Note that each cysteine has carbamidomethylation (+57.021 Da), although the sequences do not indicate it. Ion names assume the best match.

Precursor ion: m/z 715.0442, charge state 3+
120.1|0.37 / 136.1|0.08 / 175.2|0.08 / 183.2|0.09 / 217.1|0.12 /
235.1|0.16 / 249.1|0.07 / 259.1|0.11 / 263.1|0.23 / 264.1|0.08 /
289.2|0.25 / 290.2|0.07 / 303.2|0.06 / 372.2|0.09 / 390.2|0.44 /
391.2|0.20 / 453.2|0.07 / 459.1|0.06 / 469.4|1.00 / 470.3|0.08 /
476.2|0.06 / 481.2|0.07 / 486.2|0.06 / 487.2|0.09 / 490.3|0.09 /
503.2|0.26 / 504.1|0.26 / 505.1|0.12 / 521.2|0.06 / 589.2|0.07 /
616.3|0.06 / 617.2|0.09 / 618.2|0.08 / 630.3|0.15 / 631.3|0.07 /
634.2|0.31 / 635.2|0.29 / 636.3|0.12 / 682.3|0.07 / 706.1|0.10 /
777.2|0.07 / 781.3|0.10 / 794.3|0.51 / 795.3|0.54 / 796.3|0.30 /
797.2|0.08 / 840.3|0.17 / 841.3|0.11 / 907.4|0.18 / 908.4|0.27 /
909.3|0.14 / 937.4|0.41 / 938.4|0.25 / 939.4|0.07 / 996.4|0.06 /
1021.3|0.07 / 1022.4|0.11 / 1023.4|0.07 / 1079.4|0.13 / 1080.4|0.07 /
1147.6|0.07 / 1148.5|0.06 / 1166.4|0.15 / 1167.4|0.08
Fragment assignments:
y1 +R	175.2
y2 +Q	303.2
y5 +PTE	630.3
y6++ +L	372.2
y7 +P	840.3
y8 +P	937.4
y8++	469.4
y10 +PL	1147.6
b6	682.3
b7 +V	781.3
b9 +NT	996.4
b2-NH3	249.1
y5 isotope	631.3
y7 isotope	841.3
y8 isotope	938.4
y10 isotope	1148.5
Interpretation: QHSESIVNTPLPPLPTEQR
Conf.: 0.99
Molecular formula: C93H151N27O31 | Theoretical neutral mass: 2142.1069 Da | Mass error: +1.8 ppm | Intensity explained: 28% | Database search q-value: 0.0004 | Measured neutral mass: 2142.111 Da | Stretches of unproven order: Q1-I6, N8-T9, P10-L11, P15-E17

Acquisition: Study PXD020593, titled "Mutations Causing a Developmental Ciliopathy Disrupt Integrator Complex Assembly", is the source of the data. Species listed for the study: Drosophila melanogaster and Homo sapiens. Sample conditions: strain: S2. Cleaved with trypsin. Spectra were acquired on Orbitrap Fusion. The fragment scans are low resolution (about ±0.5 m/z).